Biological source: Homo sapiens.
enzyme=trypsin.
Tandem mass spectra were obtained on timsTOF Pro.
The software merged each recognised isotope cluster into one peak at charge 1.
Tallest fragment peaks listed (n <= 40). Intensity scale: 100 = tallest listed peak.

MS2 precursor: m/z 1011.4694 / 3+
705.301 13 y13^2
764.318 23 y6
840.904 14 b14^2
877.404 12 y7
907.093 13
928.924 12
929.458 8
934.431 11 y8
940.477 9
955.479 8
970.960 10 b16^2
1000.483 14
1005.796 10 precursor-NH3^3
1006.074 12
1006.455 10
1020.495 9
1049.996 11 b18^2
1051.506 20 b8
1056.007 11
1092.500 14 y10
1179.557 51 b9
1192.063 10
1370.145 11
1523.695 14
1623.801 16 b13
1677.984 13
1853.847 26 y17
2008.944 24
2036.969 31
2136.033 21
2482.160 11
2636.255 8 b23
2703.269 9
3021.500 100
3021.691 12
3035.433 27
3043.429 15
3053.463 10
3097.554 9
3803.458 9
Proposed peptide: FRC[Carbamidomethyl]PETLFQPSFIGMESAGIHETTYN (0.90)
Chemical formula: C135H198N34O42S2
Monoisotopic mass: 3031.3844 Da
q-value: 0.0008
Residues whose order the peaks leave open: F1-F8, P10-I13, M15-E16, S17-A18, H21-T23, T24-N26